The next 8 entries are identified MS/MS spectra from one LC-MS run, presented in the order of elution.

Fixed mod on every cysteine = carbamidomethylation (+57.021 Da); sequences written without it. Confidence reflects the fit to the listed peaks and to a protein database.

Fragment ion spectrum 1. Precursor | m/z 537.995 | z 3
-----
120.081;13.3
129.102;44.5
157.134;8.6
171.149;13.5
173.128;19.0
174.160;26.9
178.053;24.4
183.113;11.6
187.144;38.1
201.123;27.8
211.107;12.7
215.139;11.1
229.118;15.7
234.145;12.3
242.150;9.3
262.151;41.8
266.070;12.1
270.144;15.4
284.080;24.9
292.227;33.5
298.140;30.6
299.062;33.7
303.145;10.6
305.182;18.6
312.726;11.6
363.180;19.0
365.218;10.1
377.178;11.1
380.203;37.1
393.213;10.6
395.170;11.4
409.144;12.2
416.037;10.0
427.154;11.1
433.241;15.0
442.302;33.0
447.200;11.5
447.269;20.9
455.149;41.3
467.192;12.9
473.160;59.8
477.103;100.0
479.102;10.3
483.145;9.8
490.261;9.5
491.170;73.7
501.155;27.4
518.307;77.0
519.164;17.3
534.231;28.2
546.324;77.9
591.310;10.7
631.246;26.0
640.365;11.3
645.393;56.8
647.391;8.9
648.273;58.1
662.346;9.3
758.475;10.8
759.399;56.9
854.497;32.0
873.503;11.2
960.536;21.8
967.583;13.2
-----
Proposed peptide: TIKVPISDLVLQASK
Certainty: 99%
Explained peaks: [(234.145, "y2+"), (305.182, "y3+"), (433.241, "y4+"), (546.324, "y5+"), (645.393, "y6+"), (758.475, "y7+"), (873.503, "y8+"), (960.536, "y9+"), (215.139, "b2+"), (442.302, "b4+"), (854.497, "b8+"), (967.583, "b9+"), (129.102, "y1-H2O+"), (187.144, "a2+")]

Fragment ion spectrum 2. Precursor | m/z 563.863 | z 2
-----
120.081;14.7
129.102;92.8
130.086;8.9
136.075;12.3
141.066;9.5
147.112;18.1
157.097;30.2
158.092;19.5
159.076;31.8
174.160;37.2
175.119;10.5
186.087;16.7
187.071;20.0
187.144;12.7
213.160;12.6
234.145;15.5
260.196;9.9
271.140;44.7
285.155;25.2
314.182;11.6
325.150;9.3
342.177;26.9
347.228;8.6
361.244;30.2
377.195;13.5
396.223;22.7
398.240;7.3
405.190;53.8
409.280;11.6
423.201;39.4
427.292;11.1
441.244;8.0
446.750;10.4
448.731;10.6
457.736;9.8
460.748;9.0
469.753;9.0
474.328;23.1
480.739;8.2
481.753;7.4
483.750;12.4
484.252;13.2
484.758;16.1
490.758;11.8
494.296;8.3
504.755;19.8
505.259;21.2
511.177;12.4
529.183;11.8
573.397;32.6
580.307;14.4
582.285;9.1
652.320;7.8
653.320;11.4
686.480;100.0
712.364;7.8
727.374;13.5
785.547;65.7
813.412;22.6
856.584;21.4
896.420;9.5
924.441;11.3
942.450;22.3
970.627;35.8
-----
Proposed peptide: GVNAVIVITLK
Certainty: 99%
Explained peaks: [(147.112, "y1+"), (260.196, "y2+"), (361.244, "y3+"), (474.328, "y4+"), (573.397, "y5+"), (686.480, "y6+"), (785.547, "y7+"), (856.584, "y8+"), (970.627, "y9+"), (157.097, "b2+"), (271.140, "b3+"), (342.177, "b4+"), (441.244, "b5+"), (130.086, "y1-NH3+"), (325.150, "b4-NH3+"), (129.102, "a2+"), (314.182, "a4+"), (158.092, "int(NA-CO)"), (186.087, "int(NA)"), (213.160, "int(VI)"), (285.155, "int(VNA)"), (398.240, "int(NAVI)"), (427.292, "int(IVIT)")]

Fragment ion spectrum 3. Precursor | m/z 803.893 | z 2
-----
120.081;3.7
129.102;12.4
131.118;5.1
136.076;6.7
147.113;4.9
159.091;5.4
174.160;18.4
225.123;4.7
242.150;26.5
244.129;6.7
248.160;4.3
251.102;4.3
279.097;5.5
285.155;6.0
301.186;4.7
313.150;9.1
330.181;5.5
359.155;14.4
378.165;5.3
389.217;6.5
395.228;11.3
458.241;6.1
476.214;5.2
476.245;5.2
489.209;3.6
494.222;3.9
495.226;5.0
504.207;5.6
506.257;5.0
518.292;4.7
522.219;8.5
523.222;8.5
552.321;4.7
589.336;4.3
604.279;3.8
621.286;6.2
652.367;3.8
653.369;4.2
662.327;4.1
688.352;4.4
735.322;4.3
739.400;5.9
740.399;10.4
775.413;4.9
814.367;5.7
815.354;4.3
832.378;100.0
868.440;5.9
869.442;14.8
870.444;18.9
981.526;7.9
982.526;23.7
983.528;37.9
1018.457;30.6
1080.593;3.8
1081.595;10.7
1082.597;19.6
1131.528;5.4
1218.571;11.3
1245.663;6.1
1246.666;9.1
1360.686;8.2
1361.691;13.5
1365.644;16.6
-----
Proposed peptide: IQFSLWPGGDSSNAK
Certainty: 99%
Explained peaks: [(147.113, "y1+"), (506.257, "y5+"), (621.286, "y6+"), (735.322, "y8+"), (832.378, "y9+"), (1018.457, "y10+"), (1218.571, "y12+"), (1365.644, "y13+"), (242.150, "b2+"), (389.217, "b3+"), (476.245, "b4+"), (589.336, "b5+"), (775.413, "b6+"), (129.102, "y1-H2O+"), (814.367, "y9-H2O+"), (815.354, "y9-NH3+"), (225.123, "b2-NH3+"), (458.241, "b4-H2O+"), (120.081, "immonium F"), (159.091, "immonium W")]

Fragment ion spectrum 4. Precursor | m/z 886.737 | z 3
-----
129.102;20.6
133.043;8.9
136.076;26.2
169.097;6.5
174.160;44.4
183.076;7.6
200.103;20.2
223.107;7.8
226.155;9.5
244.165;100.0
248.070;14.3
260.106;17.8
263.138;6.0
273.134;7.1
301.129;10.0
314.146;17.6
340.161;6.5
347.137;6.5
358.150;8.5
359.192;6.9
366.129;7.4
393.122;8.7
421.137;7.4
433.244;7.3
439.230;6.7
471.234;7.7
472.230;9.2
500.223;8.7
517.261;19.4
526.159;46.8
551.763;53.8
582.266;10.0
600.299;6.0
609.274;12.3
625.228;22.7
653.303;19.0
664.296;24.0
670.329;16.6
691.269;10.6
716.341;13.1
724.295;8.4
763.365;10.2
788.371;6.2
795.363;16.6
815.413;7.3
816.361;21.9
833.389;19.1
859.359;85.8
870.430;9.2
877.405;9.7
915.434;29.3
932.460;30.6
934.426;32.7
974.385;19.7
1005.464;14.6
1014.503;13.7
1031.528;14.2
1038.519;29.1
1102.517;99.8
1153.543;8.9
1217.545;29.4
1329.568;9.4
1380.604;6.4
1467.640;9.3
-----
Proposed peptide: AQNWGLYVVCSYDPAGNVM(+15.99)GTDPK
Certainty: 99%
Explained peaks: [(244.165, "y2+"), (359.192, "y3+"), (517.261, "y5+"), (664.296, "y6+"), (763.365, "y7+"), (877.405, "y8+"), (934.426, "y9+"), (1005.464, "y10+"), (1102.517, "y11+"), (551.763, "y11++"), (1217.545, "y12+"), (609.274, "y12++"), (1380.604, "y13+"), (1467.640, "y14+"), (200.103, "b2+"), (314.146, "b3+"), (500.223, "b4+"), (670.329, "b6+"), (833.389, "b7+"), (932.460, "b8+"), (1031.528, "b9+"), (129.102, "y1-H2O+"), (226.155, "y2-H2O+"), (600.299, "y6-CH4SO+"), (870.430, "y9-CH4SO+"), (1038.519, "y11-CH4SO+"), (1153.543, "y12-CH4SO+"), (183.076, "b2-NH3+"), (653.303, "b6-NH3+"), (816.361, "b7-NH3+"), (915.434, "b8-NH3+"), (1014.503, "b9-NH3+"), (472.230, "a4+"), (169.097, "int(PA)"), (248.070, "int(CS)"), (260.106, "int(VC)"), (263.138, "int(YV)"), (273.134, "int(NW-CO)"), (301.129, "int(NW)"), (340.161, "int(PAGN)"), (347.137, "int(VCS)"), (358.150, "int(NWG)"), (366.129, "int(SYD)"), (421.137, "int(M(+15.99)GTD)"), (433.244, "int(GLYV)"), (439.230, "int(PAGNV)"), (471.234, "int(NWGL)"), (526.159, "int(CSYD)"), (133.043, "immonium C(cam)"), (136.076, "immonium Y")]

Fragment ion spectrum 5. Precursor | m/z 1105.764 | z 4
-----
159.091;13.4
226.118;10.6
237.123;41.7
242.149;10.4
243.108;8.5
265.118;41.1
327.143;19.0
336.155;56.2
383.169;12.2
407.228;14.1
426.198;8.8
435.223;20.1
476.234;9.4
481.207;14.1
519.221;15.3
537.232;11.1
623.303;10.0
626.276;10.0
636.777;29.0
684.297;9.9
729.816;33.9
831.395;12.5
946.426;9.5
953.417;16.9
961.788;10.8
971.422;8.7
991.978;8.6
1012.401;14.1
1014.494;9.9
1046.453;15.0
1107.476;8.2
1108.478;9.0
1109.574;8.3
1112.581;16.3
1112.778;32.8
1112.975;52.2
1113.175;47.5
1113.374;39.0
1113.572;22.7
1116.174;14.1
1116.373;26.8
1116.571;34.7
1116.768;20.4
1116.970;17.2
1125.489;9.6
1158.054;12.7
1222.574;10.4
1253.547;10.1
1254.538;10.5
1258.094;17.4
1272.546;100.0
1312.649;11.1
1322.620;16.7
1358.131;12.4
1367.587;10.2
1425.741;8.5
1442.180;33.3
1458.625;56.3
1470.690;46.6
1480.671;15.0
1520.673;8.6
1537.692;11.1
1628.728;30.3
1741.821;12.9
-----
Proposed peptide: TYAVSDCNTLQNLGPAAEAEGFQIQLGIWPNDDAHFEAEK
Certainty: 99%
Explained peaks: [(476.234, "y4+"), (623.303, "y5+"), (831.395, "y7+"), (946.426, "y8+"), (1272.546, "y11+"), (636.777, "y11++"), (1458.625, "y12+"), (729.816, "y12++"), (1628.728, "y14+"), (1741.821, "y15+"), (991.978, "y17++"), (1158.054, "y20++"), (1222.574, "y21++"), (1258.094, "y22++"), (1322.620, "y23++"), (1358.131, "y24++"), (1442.180, "y26++"), (961.788, "y26+++"), (1470.690, "y27++"), (265.118, "b2+"), (336.155, "b3+"), (435.223, "b4+"), (1012.401, "b9+"), (1125.489, "b10+"), (1253.547, "b11+"), (1367.587, "b12+"), (1480.671, "b13+"), (1537.692, "b14+"), (1254.538, "y11-H2O+"), (1107.476, "b10-H2O+"), (1520.673, "b14-NH3+"), (237.123, "a2+"), (407.228, "a4+"), (226.118, "int(GPA)"), (242.149, "int(LQ)"), (243.108, "int(QN)"), (159.091, "immonium W"), (1108.478, "b10-H2O+ isotope")]

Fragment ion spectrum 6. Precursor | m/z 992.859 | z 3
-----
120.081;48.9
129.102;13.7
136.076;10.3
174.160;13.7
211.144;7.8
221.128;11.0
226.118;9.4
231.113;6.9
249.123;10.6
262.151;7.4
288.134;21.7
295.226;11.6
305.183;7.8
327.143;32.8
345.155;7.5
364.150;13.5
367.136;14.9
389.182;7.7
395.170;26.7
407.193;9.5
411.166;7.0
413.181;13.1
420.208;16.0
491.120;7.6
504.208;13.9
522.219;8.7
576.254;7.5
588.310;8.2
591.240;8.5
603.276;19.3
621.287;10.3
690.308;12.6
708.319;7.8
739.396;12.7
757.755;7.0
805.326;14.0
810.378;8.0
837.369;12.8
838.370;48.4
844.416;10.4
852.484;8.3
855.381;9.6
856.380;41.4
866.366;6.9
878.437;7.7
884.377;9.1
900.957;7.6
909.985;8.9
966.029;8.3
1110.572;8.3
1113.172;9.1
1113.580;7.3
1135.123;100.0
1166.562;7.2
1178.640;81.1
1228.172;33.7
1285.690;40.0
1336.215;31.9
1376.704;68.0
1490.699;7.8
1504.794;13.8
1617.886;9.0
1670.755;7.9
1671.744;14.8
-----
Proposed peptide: GTFTDVSPQLLEALKPIQEQFTISADK
Certainty: 90%
Explained peaks: [(420.208, "y4+"), (1166.562, "y10+"), (1376.704, "y12+"), (1504.794, "y13+"), (1617.886, "y14+"), (966.029, "y17++"), (1135.123, "y20++"), (1178.640, "y21++"), (1228.172, "y22++"), (1285.690, "y23++"), (1336.215, "y24++"), (407.193, "b4+"), (522.219, "b5+"), (621.287, "b6+"), (708.319, "b7+"), (129.102, "y1-H2O+"), (288.134, "b3-H2O+"), (389.182, "b4-H2O+"), (504.208, "b5-H2O+"), (603.276, "b6-H2O+"), (690.308, "b7-H2O+"), (211.144, "int(PI)"), (221.128, "int(TF-CO)"), (226.118, "int(PQ)"), (231.113, "int(TF-H2O)"), (249.123, "int(TF)"), (364.150, "int(FTD)"), (120.081, "immonium F")]

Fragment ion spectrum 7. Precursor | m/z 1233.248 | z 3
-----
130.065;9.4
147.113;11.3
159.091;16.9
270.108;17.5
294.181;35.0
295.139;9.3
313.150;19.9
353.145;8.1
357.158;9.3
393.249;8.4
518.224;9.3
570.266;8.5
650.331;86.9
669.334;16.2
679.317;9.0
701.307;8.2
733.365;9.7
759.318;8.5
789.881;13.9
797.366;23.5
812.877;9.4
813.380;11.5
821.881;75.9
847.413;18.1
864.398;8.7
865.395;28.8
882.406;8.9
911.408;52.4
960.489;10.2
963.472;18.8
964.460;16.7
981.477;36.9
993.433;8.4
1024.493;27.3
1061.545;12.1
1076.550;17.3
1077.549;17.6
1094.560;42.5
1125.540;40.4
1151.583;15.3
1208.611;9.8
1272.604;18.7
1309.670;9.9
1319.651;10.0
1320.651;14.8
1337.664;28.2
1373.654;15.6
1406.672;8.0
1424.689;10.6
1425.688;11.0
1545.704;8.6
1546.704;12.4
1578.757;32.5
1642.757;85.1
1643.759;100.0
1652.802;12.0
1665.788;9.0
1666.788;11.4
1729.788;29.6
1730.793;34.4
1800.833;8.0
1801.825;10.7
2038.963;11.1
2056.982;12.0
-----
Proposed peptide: GPGTPTWNAVLGWSLDGTSASPGDTFTLNM(+15.99)PCVFK
Certainty: 99%
Explained peaks: [(147.113, "y1+"), (294.181, "y2+"), (393.249, "y3+"), (650.331, "y5+"), (797.366, "y6+"), (911.408, "y7+"), (1024.493, "y8+"), (1125.540, "y9+"), (1272.604, "y10+"), (1373.654, "y11+"), (1545.704, "y13+"), (1642.757, "y14+"), (821.881, "y14++"), (1729.788, "y15+"), (865.395, "y15++"), (1800.833, "y16+"), (313.150, "b4+"), (882.406, "b9+"), (981.477, "b10+"), (1094.560, "b11+"), (1151.583, "b12+"), (1337.664, "b13+"), (1424.689, "b14+"), (1652.802, "b16+"), (733.365, "y6-CH4SO+"), (847.413, "y7-CH4SO+"), (960.489, "y8-CH4SO+"), (1061.545, "y9-CH4SO+"), (1208.611, "y10-CH4SO+"), (1578.757, "y14-CH4SO+"), (789.881, "y14-CH4SO++"), (812.877, "y14-H2O++"), (1665.788, "y15-CH4SO+"), (295.139, "b4-H2O+"), (679.317, "b7-H2O+"), (864.398, "b9-H2O+"), (963.472, "b10-H2O+"), (1076.550, "b11-H2O+"), (1319.651, "b13-H2O+"), (1406.672, "b14-H2O+"), (1309.670, "a13+"), (270.108, "int(PGD)"), (357.158, "int(PCV)"), (518.224, "int(PGDTF)"), (570.266, "int(PTWNA)"), (669.334, "int(PTWNAV)"), (159.091, "immonium W"), (813.380, "y14-H2O++ isotope"), (1077.549, "b11-H2O+ isotope"), (1320.651, "b13-H2O+ isotope"), (1425.688, "b14+ isotope"), (1546.704, "y13+ isotope"), (1643.759, "y14+ isotope"), (1666.788, "y15-CH4SO+ isotope"), (1730.793, "y15+ isotope"), (1801.825, "y16+ isotope")]

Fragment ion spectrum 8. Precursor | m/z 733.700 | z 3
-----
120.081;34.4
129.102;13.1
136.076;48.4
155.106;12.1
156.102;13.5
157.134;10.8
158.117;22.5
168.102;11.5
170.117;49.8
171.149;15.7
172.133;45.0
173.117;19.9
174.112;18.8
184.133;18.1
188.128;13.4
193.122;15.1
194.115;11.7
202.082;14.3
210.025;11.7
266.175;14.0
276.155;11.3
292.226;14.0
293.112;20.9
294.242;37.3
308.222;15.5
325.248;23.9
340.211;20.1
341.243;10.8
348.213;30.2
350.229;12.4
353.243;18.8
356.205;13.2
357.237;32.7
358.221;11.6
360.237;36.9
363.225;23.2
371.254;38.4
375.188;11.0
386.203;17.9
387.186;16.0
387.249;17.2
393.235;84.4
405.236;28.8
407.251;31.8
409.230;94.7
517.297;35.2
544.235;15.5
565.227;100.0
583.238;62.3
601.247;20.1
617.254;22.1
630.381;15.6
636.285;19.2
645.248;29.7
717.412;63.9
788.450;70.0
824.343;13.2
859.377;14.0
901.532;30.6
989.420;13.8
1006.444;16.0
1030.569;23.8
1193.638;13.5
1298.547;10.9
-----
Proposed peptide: SNENVDSIFYELASIIQEK
Certainty: 99%
Explained peaks: [(276.155, "y2+"), (517.297, "y4+"), (630.381, "y5+"), (717.412, "y6+"), (788.450, "y7+"), (901.532, "y8+"), (1030.569, "y9+"), (1193.638, "y10+"), (202.082, "b2+"), (544.235, "b5+"), (859.377, "b8+"), (1006.444, "b9+"), (1298.547, "b11+"), (129.102, "y1-H2O+"), (386.203, "y3-H2O+"), (387.186, "y3-NH3+"), (989.420, "b9-NH3+"), (120.081, "immonium F"), (136.076, "immonium Y")]

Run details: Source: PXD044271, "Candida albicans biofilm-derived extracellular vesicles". The material is from Candida albicans. Sample conditions: strain: SC5314; material: biofilm-derived extracellular vesicles; medium: RPMI 1640 with HEPES; time: 48 h biofilm growth. Cleaved with trypsin. Spectra were acquired on Q Exactive HF.